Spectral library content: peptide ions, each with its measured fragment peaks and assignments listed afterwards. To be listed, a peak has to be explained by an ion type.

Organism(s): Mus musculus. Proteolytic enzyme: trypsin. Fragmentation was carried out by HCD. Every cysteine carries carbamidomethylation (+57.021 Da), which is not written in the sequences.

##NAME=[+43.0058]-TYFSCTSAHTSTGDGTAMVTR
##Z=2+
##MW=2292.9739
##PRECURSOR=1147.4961
mass/charge | rel. int. | assignment
136.076 | 29 | immonium Y
175.119 | 12 | y1+
209.103 | 7 | internal AH
239.113 | 8 | internal HT
276.165 | 9 | y2+
290.114 | 42 | b2-H2O+
308.124 | 30 | b2+
455.194 | 46 | b3+
524.214 | 7 | b4-H2O+
542.224 | 13 | b4+
577.317 | 7 | y5+
735.381 | 100 | y7+
850.414 | 9 | y8+
907.432 | 43 | y9+
993.941 | 23 | y19++
1008.476 | 12 | y10+
1075.471 | 9 | y20++
1095.509 | 80 | y11+
1138.481 | 11 | precursor-H2O++
1196.558 | 97 | y12+
1199.484 | 9 | b10+
1315.617 | 8 | y13-H2O+
1333.614 | 89 | y13+
1404.652 | 32 | y14+
1491.683 | 37 | y15+
1592.737 | 14 | y16+
1752.768 | 11 | y17+
1839.800 | 10 | y18+
ID confidence: strong